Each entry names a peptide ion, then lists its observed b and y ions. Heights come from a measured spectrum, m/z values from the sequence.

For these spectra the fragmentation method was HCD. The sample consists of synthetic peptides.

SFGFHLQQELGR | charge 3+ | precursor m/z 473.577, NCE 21
<peaks>
173.116:1 y3(2+)
175.119:1 y1
232.140:2 y2
235.108:12 b2
237.637:1 y4(2+)
288.632:1 b5(2+)
292.129:1 b3
301.666:1 y5(2+)
345.174:1 b6(2+)
345.224:3 y3
365.696:1 y6(2+)
409.203:1 b7(2+)
422.238:1 y7(2+)
473.233:1 b8(2+)
474.267:4 y4
490.767:6 y8(2+)
537.754:1 b9(2+)
564.301:3 y9(2+)
576.257:1 b5
592.812:100 y10(2+)
594.296:1 b10(2+)
602.326:3 y5
666.346:7 y11(2+)
689.341:1 b6
730.384:2 y6
817.399:1 b7
843.468:1 y7
945.458:1 b8
980.527:1 y8
1074.500:1 b9
</peaks>

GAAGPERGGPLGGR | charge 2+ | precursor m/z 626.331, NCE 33
<peaks>
129.066:28 b2
175.119:49 y1
200.103:19 b3
232.140:10 y2
257.124:15 b4
289.162:27 y3
385.225:80 y8(2+)
402.246:3 y4
425.712:4 b10(2+)
483.220:4 b6
498.273:17 y10(2+)
499.299:19 y5
526.783:20 y11(2+)
556.320:21 y6
562.302:21 y12(2+)
597.821:6 y13(2+)
613.342:100 y7
639.321:29 b7
696.342:5 b8
753.364:23 b9
769.443:3 y8
898.485:16 y9
963.501:36 b11
1020.522:19 b12
1077.544:38 b13
</peaks>

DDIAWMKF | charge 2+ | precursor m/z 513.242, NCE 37
<peaks>
166.086:68 y1
231.061:46 b2
294.181:100 y2
344.145:34 b3
415.182:12 b4
425.222:30 y3
611.301:20 y4
682.338:23 y5
795.422:5 y6
</peaks>